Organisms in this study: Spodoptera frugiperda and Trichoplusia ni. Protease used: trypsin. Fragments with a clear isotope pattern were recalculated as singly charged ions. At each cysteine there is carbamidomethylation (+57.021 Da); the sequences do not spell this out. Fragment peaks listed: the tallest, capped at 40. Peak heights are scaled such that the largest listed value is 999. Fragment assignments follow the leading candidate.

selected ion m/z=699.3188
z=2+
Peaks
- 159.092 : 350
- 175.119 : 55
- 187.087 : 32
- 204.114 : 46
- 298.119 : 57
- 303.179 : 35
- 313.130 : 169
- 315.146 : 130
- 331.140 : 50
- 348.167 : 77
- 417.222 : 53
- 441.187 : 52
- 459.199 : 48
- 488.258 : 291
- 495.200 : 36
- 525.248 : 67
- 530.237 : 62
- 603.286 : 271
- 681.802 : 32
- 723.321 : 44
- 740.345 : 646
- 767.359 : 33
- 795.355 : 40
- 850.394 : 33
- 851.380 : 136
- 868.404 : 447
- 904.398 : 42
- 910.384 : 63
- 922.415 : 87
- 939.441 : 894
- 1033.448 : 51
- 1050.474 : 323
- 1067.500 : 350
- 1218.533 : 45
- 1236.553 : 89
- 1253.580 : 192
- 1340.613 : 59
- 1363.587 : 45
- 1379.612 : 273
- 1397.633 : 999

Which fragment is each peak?
175.12 y(1) +R | 303.18 y(2) +Q | 417.22 y(3) +N | 488.26 y(4) +A | 603.29 y(5) +D | 740.35 y(6) +H | 868.40 y(7) +Q | 939.44 y(8) +A | 1067.50 y(9) +Q | 1253.58 y(10) +W | 1340.61 y(11) +S | 331.14 b(3) +GSW | 459.20 b(4) +Q | 530.24 b(5) +A | 795.36 b(7) +QH | 910.38 b(8) +D | 723.32 y(6)-NH3 | 850.39 y(7)-H2O | 851.38 y(7)-NH3 | 922.42 y(8)-NH3 | 1050.47 y(9)-NH3 | 525.25 y(9)-H2O++ | 1236.55 y(10)-NH3 | 313.13 b(3)-H2O | 441.19 b(4)-H2O | 767.36 a(7) | 1397.63 precursor | 315.15 internal-WQ | 159.09 immonium W

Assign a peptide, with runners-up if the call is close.
GSWQAQHDANQR
Confidence in the match: 99%